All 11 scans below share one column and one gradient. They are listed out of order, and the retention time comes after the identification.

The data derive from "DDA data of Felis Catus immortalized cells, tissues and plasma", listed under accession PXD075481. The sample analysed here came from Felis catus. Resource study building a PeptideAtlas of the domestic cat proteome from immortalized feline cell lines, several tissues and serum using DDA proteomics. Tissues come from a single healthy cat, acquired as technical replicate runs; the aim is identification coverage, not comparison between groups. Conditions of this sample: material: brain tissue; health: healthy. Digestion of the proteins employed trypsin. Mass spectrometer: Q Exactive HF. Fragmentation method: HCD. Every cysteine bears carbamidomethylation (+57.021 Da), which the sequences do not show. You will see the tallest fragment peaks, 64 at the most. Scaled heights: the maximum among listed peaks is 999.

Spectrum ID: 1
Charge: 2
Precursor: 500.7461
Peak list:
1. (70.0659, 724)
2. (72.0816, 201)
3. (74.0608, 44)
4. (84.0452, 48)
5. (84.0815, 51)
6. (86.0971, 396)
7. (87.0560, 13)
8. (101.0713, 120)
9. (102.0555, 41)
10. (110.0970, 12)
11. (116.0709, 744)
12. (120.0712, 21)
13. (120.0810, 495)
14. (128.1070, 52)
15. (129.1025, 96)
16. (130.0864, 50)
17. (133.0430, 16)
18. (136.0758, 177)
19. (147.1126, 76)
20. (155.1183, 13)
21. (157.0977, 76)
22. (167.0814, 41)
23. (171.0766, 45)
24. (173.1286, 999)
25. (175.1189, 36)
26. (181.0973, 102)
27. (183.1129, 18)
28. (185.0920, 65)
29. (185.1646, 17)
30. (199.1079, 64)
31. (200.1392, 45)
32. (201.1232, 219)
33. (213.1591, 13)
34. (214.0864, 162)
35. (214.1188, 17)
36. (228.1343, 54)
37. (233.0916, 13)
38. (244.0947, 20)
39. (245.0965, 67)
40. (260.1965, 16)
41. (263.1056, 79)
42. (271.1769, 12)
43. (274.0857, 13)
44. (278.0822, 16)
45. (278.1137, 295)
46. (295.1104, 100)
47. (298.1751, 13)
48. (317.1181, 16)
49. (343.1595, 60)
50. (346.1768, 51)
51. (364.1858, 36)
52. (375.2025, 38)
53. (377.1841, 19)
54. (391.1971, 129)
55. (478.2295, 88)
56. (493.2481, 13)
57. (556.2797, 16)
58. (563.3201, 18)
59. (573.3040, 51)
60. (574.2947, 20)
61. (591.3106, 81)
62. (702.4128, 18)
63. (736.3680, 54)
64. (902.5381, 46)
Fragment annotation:
116.0709,y1+ +P
263.1056,y2+ +M(ox)
201.1232,b2+ +TV
364.1858,b3+ +Y
478.2295,b4+ +N
591.3106,b5+ +I
199.1079,y2-CH4SO+
245.0965,y2-H2O+
736.3680,y6-CH4SO+
183.1129,b2-H2O+
346.1768,b3-H2O+
573.3040,b5-H2O+
74.0608,a1+
173.1286,a2+
563.3201,a5+
200.1392,NI-CO internal
228.1343,NI internal
278.1137,YN internal
295.1104,FM(ox) internal
375.2025,NIF internal
377.1841,VYN internal
391.1971,YNI internal
70.0659,imm(P)
72.0816,imm(V)
86.0971,imm(L/I)
87.0560,imm(N)
120.0810,imm(F)
136.0758,imm(Y)
Proposed peptide: TVYNIFM(ox)P (confidence 99%)
tR = 49.8 min

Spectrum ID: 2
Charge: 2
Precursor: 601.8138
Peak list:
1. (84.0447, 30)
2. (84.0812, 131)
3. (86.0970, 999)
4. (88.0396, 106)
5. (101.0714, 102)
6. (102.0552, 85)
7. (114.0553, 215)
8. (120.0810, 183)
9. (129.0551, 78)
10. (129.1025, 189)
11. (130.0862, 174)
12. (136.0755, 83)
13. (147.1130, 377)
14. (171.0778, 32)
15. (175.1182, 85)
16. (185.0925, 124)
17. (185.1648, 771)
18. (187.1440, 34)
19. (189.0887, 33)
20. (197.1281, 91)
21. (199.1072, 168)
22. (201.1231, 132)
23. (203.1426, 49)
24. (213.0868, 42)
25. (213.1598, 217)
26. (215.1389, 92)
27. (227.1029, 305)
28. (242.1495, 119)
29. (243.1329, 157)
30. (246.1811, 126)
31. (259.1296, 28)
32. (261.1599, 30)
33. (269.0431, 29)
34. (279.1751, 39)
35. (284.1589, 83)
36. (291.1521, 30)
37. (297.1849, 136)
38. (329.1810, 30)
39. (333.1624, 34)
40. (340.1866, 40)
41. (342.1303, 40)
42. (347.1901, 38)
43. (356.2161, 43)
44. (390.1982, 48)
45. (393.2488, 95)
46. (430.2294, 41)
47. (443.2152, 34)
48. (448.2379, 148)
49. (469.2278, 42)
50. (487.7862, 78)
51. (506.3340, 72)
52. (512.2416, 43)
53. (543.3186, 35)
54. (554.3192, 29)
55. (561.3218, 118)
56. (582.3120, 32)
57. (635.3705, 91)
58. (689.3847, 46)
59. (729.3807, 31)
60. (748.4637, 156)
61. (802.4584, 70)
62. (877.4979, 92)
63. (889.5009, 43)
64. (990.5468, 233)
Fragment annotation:
147.1130,y1+ +K
246.1811,y2+ +V
393.2488,y3+ +F
506.3340,y4+ +L
635.3705,y5+ +E
748.4637,y6+ +I
877.4979,y7+ +E
487.7862,y8++ +P
114.0553,b1+ +(ac)-A
129.1025,y1-H2O+
130.0862,y1-NH3+
340.1866,PEI internal
342.1303,DPE internal
356.2161,IEL internal
469.2278,PEIE internal
582.3120,PEIEL internal
729.3807,PEIELF internal
84.0447,imm(E-H2O)
84.0812,imm(K-NH3)
86.0970,imm(L/I)
88.0396,imm(D)
102.0552,imm(E)
120.0810,imm(F)
Proposed peptide: (ac)-ADPEIELFVK (confidence 99%)
Likely interfering peptide: VITSLQLTAEK (2+), giving b2+ 213.1598, y3+ 347.1901, y4+ 448.2379, y5+ 561.3218, y6+ 689.3847, y8+ 889.5009, y9+ 990.5468
tR = 64.2 min

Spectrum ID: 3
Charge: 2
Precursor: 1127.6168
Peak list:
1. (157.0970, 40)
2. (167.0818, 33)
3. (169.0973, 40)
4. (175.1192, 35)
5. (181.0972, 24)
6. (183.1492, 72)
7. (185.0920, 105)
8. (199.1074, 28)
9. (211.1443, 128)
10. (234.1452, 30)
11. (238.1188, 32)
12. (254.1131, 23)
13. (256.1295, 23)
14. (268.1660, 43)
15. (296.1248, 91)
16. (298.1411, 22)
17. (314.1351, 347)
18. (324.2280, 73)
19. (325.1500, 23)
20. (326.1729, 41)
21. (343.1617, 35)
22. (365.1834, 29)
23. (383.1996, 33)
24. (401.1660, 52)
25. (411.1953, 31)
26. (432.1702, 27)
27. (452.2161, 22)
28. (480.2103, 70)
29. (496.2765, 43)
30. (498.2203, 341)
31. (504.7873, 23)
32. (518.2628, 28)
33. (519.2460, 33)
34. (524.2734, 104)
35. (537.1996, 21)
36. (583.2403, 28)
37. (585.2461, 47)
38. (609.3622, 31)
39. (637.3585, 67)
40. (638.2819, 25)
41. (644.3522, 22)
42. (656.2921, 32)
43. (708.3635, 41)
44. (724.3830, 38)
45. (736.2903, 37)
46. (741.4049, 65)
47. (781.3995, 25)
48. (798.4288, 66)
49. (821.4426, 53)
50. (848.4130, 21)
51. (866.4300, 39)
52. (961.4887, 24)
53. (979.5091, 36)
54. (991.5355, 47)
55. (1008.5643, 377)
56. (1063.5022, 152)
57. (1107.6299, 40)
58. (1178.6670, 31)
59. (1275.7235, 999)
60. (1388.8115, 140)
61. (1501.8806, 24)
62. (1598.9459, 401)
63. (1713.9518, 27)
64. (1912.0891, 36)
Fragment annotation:
175.1192,y1+ +R
644.3522,y6+
741.4049,y7+ +P
798.4288,y8+ +G
1008.5643,y10+ +PI
1107.6299,y11+ +V
1178.6670,y12+ +A
1275.7235,y13+ +P
1388.8115,y14+ +I
1501.8806,y15+ +I
1598.9459,y16+ +P
1713.9518,y17+ +D
1912.0891,y19+ +PT
256.1295,b3+ +ASP
343.1617,b4+ +S
656.2921,b7+ +PTD
866.4300,b9+ +PI
979.5091,b10+ +I
724.3830,y7-NH3+
781.3995,y8-NH3+
991.5355,y10-NH3+
238.1188,b3-H2O+
325.1500,b4-H2O+
638.2819,b7-H2O+
848.4130,b9-H2O+
961.4887,b10-H2O+
157.0970,SP-CO internal
167.0818,SP-H2O internal
169.0973,PA internal
181.0972,PT-H2O internal
183.1492,PI-CO internal
185.0920,SP internal
199.1074,PT internal
211.1443,PI internal
268.1660,PAV internal
296.1248,PTD-H2O internal
314.1351,PTD internal
324.2280,PII internal
326.1729,DPI internal
401.1660,SPTD internal
498.2203,PSPTD internal
524.2734,PTDPI internal
637.3585,PTDPII internal
Proposed peptide: ASPSPTDPIIPAVPIGPPPAGFR (confidence 99%)
tR = 58.4 min

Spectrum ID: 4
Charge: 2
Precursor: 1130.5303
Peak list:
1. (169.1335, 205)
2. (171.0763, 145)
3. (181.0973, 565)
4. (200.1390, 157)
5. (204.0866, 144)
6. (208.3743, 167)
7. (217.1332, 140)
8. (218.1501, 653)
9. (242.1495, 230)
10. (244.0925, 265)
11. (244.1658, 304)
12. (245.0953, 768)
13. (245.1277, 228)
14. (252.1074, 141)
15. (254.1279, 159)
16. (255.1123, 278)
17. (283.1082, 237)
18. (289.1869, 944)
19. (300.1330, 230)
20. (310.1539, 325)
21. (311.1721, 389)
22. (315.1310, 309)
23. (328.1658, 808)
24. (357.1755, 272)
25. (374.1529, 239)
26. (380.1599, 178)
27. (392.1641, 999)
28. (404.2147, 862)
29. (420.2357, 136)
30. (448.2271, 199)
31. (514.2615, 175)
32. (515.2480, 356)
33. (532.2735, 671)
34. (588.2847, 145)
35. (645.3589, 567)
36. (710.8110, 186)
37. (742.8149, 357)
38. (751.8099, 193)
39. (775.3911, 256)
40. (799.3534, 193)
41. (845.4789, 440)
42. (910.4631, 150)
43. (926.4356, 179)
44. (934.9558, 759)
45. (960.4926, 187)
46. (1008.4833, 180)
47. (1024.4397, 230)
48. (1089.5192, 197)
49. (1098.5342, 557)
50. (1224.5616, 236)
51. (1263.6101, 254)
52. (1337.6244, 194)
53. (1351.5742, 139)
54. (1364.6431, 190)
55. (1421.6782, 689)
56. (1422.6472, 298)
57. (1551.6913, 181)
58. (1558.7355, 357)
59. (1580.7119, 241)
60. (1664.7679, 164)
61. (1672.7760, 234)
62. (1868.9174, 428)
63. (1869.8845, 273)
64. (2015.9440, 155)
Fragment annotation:
218.1501,y2+ +AK
289.1869,y3+ +A
404.2147,y4+ +D
532.2735,y5+ +Q
645.3589,y6+ +L
845.4789,y8+ +SL
960.4926,y9+ +D
1263.6101,y12+ +SSE
1364.6431,y13+ +T
1421.6782,y14+ +G
1558.7355,y15+ +H
1672.7760,y16+ +N
1868.9174,y18+ +PV
934.9558,y18++
2015.9440,y19+ +F
1008.4833,y19++
245.0953,b2+ +M(ox)P
392.1641,b3+ +F
588.2847,b5+ +PV
751.8099,b14++
200.1390,y2-H2O+
514.2615,y5-H2O+
515.2480,y5-NH3+
926.4356,y18-NH3++
181.0973,b2-CH4SO+
328.1658,b3-CH4SO+
374.1529,b3-H2O+
775.3911,b7-CH4SO+
742.8149,b14-H2O++
799.3534,b15-H2O++
1098.5342,prec-CH4SO++
217.1332,PF-CO internal
242.1495,LQ internal
244.0925,QD internal
245.1277,PF internal
252.1074,NH internal
311.1721,PVN internal
315.1310,QDA internal
357.1755,LQD internal
448.2271,PVNH internal
Proposed peptide: M(ox)PFPVNHGTSSEDSLLQDAAK (confidence 99%)
tR = 34.0 min

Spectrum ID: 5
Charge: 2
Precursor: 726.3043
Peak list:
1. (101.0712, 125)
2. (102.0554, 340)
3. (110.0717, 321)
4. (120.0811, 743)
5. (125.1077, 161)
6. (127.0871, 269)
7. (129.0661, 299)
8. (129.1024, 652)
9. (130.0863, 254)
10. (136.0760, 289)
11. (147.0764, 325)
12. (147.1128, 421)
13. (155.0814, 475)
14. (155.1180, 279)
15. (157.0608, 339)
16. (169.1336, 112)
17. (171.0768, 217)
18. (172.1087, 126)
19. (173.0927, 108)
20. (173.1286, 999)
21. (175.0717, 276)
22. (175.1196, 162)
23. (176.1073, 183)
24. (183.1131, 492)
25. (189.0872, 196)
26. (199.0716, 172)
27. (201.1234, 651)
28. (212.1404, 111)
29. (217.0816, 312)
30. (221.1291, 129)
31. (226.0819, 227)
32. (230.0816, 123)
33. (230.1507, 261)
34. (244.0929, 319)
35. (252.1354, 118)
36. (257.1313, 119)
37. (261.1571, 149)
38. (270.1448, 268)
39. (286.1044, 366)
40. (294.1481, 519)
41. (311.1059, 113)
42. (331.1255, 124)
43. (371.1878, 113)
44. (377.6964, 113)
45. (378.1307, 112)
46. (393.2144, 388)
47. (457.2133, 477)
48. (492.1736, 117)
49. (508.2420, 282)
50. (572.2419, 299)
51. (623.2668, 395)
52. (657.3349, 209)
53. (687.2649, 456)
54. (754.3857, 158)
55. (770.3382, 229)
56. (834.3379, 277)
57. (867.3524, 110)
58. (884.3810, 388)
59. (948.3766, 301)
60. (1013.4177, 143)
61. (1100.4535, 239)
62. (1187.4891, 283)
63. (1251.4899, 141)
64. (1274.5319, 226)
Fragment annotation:
147.1128,y1+ +K
294.1481,y2+ +M(ox)
457.2133,y3+ +Y
572.2419,y4+ +D
687.2649,y5+ +D
834.3379,y6+ +F
948.3766,y7+ +N
1251.4899,y10+ +SSE
201.1234,b2+ +LS
129.1024,y1-H2O+
130.0863,y1-NH3+
230.1507,y2-CH4SO+
393.2144,y3-CH4SO+
508.2420,y4-CH4SO+
623.2668,y5-CH4SO+
770.3382,y6-CH4SO+
884.3810,y7-CH4SO+
1013.4177,y8-CH4SO+
1100.4535,y9-CH4SO+
1187.4891,y10-CH4SO+
183.1131,b2-H2O+
270.1448,b3-H2O+
173.1286,a2+
331.1255,SEN internal
378.1307,FDD internal
492.1736,NFDD internal
102.0554,imm(E)
120.0811,imm(F)
136.0760,imm(Y)
Proposed peptide: LSSSENFDDYM(ox)K (confidence 99%)
tR = 25.5 min

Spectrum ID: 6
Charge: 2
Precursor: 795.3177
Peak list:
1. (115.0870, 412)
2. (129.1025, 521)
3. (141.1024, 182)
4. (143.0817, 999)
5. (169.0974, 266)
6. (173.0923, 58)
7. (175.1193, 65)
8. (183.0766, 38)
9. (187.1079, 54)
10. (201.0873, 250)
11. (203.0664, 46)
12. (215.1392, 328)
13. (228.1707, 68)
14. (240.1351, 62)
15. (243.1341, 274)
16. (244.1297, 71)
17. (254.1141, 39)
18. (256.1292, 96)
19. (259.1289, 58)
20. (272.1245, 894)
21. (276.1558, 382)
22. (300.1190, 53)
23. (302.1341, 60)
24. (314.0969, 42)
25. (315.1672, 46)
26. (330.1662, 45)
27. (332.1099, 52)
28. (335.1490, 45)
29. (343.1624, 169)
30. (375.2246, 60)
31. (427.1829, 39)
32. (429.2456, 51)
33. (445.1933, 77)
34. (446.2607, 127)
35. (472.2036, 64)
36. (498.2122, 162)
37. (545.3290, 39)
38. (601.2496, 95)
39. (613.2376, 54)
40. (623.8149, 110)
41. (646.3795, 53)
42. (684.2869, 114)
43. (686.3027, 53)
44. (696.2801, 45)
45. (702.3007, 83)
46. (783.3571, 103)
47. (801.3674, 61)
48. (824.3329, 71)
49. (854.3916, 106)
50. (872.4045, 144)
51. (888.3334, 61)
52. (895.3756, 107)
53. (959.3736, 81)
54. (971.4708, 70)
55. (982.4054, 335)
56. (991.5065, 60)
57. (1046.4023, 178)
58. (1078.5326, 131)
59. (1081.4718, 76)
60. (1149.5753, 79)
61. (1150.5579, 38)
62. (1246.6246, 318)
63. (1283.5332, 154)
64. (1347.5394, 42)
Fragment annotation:
175.1193,y1+ +R
335.1490,y2+ +C
498.2122,y3+ +Y
613.2376,y4+ +D
888.3334,y6+ +QM(ox)
959.3736,y7+ +A
1046.4023,y8+ +S
1347.5394,y11+ +SDV
243.1341,b2+ +LE
330.1662,b3+ +S
445.1933,b4+ +D
696.2801,y5-CH4SO+
824.3329,y6-CH4SO+
895.3756,y7-CH4SO+
982.4054,y8-CH4SO+
1081.4718,y9-CH4SO+
1283.5332,y11-CH4SO+
427.1829,b4-H2O+
215.1392,a2+
Proposed peptide: LESDVSAQM(ox)DYCR (confidence 90%)
Likely interfering peptide: AAEAPASSEQTVAVKE (2+), giving b2+ 143.0817, b3+ 272.1245, y2+ 276.1558, b4+ 343.1624, y3+ 375.2246, y4+ 446.2607, y5+ 545.3290, y6+ 646.3795
tR = 21.6 min

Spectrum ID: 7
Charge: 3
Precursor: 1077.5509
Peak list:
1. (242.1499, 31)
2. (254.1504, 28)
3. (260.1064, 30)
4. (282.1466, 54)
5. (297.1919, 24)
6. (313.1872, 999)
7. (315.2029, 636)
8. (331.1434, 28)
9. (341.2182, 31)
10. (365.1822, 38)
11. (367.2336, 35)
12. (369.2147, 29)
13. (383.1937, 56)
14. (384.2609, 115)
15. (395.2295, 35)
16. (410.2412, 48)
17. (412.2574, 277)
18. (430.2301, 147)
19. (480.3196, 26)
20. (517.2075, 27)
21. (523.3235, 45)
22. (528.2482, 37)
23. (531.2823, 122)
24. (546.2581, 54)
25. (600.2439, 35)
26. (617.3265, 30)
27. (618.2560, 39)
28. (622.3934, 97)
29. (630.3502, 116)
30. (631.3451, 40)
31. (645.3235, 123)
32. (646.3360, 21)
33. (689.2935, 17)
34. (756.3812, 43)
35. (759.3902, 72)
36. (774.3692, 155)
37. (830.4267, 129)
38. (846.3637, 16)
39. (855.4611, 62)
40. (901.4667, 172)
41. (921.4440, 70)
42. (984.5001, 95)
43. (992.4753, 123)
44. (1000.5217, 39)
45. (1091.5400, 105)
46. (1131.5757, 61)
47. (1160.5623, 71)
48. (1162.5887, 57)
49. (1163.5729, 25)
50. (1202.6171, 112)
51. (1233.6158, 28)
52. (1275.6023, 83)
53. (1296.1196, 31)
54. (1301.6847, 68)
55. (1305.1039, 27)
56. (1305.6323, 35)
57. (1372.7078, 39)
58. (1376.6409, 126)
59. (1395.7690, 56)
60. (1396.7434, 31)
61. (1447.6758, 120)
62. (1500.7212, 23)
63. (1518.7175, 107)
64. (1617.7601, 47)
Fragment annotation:
315.2029,y3+ +PAK
430.2301,y4+ +D
531.2823,y5+ +T
630.3502,y6+ +V
759.3902,y7+ +E
830.4267,y8+ +A
901.4667,y9+ +A
1000.5217,y10+ +V
1160.5623,y11+ +C
1275.6023,y12+ +D
1376.6409,y13+ +T
1447.6758,y14+ +A
1518.7175,y15+ +A
1617.7601,y16+ +V
313.1872,b3+ +AQL
412.2574,b4+ +V
622.3934,b6+ +PL
1395.7690,b13+
297.1919,y3-H2O+
1500.7212,y15-H2O+
1296.1196,y25-H2O++
395.2295,b4-NH3+
384.2609,a4+
242.1499,QL internal
260.1064,CV internal
282.1466,PPS internal
331.1434,CVA internal
341.2182,QLV internal
383.1937,PPST internal
546.2581,PPSTY internal
645.3235,PPSTYV internal
Proposed peptide: AQLVPLPPSTYVEFAVAATDCVAAEVTDPAK (confidence 99%)
tR = 123.3 min

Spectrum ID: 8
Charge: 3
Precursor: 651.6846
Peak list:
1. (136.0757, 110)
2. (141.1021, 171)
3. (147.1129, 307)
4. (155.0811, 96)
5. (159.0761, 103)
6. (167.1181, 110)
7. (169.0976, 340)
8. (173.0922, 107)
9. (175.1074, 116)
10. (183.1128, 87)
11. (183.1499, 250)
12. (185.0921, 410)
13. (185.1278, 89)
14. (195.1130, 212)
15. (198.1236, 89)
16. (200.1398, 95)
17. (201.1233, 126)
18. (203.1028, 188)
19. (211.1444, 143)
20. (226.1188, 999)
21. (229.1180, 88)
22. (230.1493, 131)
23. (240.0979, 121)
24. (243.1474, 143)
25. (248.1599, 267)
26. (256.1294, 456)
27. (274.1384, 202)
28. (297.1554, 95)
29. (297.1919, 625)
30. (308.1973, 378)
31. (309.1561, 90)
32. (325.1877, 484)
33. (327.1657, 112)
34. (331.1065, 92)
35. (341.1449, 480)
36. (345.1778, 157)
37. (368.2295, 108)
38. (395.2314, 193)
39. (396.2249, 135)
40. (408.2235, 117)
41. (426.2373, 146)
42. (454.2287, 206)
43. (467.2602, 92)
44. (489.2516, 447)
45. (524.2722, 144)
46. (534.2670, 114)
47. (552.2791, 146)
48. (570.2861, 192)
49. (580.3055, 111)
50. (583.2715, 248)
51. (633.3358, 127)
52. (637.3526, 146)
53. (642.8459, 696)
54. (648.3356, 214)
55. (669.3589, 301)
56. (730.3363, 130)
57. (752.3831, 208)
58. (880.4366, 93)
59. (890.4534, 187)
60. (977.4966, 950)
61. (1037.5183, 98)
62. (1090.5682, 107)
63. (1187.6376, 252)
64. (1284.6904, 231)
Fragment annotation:
147.1129,y1+ +K
248.1599,y2+ +T
395.2314,y3+ +F
524.2722,y4+ +E
637.3526,y5+ +L
752.3831,y6+ +D
880.4366,y7+ +Q
977.4966,y8+ +P
489.2516,y8++
1090.5682,y9+ +L
1187.6376,y10+ +P
1284.6904,y11+ +P
642.8459,y11++
203.1028,b2+ +TT
274.1384,b3+ +A
345.1778,b4+ +A
570.2861,b7+ +PAG
669.3589,b8+ +V
230.1493,y2-H2O+
185.0921,b2-H2O+
256.1294,b3-H2O+
327.1657,b4-H2O+
552.2791,b7-H2O+
175.1074,a2+
141.1021,AP-CO internal
155.0811,TA-H2O internal
167.1181,PP-CO internal
169.0976,AP internal
173.0922,TA internal
183.1499,PL-CO internal
195.1130,PP internal
198.1236,PQ-CO internal
201.1233,DL-CO internal
211.1444,PL internal
226.1188,PQ internal
229.1180,DL internal
297.1554,APAG internal
308.1973,PPL internal
325.1877,PAGV internal
341.1449,PQD internal
454.2287,LPQD internal
583.2715,PQDLE internal
648.3356,PPLPQD internal
730.3363,PQDLEF internal
Proposed peptide: TTAAPAGVPPLPQDLEFTK (confidence 99%)
tR = 47.0 min

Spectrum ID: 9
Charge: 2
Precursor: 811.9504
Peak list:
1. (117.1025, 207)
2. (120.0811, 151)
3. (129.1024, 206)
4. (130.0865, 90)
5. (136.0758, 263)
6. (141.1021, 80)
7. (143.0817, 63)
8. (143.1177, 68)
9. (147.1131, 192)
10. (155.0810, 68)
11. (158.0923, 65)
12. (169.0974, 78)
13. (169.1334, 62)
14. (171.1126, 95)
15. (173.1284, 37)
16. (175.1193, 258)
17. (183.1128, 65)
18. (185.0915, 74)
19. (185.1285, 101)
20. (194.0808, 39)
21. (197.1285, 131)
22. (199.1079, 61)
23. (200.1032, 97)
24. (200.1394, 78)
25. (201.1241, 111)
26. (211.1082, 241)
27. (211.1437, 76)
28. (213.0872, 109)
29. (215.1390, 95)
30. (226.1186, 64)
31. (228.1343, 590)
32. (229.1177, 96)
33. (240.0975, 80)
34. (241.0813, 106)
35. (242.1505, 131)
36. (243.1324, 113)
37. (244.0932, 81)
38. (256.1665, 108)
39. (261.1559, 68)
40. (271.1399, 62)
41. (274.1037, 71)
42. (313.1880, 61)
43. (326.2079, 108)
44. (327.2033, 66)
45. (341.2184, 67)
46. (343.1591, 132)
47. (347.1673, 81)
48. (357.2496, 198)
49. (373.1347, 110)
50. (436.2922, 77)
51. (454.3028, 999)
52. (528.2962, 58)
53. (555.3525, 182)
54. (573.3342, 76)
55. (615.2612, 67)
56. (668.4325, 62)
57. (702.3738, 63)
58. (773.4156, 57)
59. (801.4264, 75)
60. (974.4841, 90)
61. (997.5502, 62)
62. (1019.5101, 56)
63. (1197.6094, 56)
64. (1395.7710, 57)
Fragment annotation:
147.1131,y1+ +K
357.2496,y3+ +PL
454.3028,y4+ +P
555.3525,y5+ +T
668.4325,y6+ +I
1395.7710,y12+
228.1343,b2+ +VQ
341.2184,b3+ +L
129.1024,y1-H2O+
130.0865,y1-NH3+
436.2922,y4-H2O+
211.1082,b2-NH3+
200.1394,a2+
373.1347,EDQ internal
Proposed peptide: VQLEDQEIITPPLK (confidence 99%)
tR = 39.2 min

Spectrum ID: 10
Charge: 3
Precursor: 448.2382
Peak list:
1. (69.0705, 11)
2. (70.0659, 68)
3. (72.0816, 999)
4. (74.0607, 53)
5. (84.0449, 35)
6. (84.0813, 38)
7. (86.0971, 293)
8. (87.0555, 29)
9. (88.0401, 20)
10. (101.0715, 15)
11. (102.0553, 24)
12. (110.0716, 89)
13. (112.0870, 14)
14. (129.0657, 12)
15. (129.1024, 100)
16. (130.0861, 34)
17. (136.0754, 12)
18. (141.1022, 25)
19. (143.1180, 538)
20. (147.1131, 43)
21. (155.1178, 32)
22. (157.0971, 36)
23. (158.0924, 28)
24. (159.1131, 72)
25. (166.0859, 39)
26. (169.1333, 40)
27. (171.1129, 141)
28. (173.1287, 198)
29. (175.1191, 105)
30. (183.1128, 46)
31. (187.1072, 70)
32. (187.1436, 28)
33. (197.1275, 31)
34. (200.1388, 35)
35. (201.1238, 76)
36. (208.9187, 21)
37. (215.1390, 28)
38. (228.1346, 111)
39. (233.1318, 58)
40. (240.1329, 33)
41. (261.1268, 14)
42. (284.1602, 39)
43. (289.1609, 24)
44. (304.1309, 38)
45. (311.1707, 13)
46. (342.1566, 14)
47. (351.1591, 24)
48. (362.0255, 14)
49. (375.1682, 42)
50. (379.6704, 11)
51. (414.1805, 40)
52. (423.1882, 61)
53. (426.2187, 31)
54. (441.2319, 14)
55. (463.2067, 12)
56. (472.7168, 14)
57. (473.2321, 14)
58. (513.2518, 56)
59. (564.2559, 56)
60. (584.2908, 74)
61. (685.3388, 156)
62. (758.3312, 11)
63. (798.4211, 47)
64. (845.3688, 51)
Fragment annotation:
175.1191,y1+ +R
289.1609,y2+ +N
426.2187,y3+ +H
513.2518,y4+ +S
584.2908,y5+ +A
685.3388,y6+ +T
798.4211,y7+ +I
473.2321,y8++ +M(ox)
171.1129,b2+ +AV
158.0924,y1-NH3+
441.2319,y8-CH4SO++
143.1180,a2+
101.0715,AG-CO internal
129.0657,AG internal
129.1024,GV-CO internal
157.0971,GV internal
187.1436,IT-CO internal
197.1275,IT-H2O internal
215.1390,IT internal
228.1346,VAG internal
233.1318,M(ox)I-CO internal
261.1268,M(ox)I internal
304.1309,GVM(ox) internal
375.1682,AGVM(ox) internal
72.0816,imm(V)
74.0607,imm(T)
86.0971,imm(L/I)
87.0555,imm(N)
110.0716,imm(H)
112.0870,imm(R-NH3)
Proposed peptide: AVAGVM(ox)ITASHNR (confidence 99%)
Likely interfering peptide: VSLTVSGHTCQR (3+), giving b2+ 187.1072, y3+ 463.2067, y4+ 564.2559, y6+ 758.3312, y7+ 845.3688
tR = 19.3 min

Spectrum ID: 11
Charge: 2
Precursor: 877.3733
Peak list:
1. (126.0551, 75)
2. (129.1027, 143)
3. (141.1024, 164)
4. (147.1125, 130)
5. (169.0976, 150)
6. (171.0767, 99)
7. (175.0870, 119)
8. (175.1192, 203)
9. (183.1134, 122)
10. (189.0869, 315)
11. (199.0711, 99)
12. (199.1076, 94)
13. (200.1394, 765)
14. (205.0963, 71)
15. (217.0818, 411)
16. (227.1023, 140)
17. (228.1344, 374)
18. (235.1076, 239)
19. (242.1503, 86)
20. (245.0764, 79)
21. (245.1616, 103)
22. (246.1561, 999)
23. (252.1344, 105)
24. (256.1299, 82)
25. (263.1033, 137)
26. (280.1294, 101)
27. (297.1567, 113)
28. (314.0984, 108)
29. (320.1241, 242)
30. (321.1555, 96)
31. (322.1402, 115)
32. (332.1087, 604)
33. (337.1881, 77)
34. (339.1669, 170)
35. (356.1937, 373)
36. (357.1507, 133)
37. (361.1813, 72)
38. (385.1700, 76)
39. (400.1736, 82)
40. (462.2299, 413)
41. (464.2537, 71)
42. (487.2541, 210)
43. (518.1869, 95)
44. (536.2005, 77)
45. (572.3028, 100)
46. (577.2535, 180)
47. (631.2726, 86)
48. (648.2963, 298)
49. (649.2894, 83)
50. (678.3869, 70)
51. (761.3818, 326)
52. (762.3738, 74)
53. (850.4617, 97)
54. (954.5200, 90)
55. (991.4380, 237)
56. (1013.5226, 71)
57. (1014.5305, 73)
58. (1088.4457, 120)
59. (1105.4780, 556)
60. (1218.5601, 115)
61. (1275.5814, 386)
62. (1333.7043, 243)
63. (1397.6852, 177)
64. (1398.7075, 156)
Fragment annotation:
175.1192,y1+ +R
246.1561,y2+ +A
361.1813,y3+ +D
462.2299,y4+ +T
577.2535,y5+ +D
648.2963,y6+ +A
761.3818,y7+ +L
991.4380,y9+ +DD
1105.4780,y10+ +N
1218.5601,y11+ +L
1275.5814,y12+ +G
217.0818,b2+ +SE
332.1087,b3+ +D
536.2005,b5+ +FG
649.2894,b6+ +L
199.0711,b2-H2O+
314.0984,b3-H2O+
518.1869,b5-H2O+
631.2726,b6-H2O+
1088.4457,b10-H2O+
189.0869,a2+
200.1394,LN-CO internal
205.0963,FG internal
228.1344,LN internal
235.1076,DF-CO internal
245.0764,ED internal
263.1033,DF internal
320.1241,DFG internal
Proposed peptide: SEDFGLNDDLADTDAR (confidence 99%)
tR = 37.9 min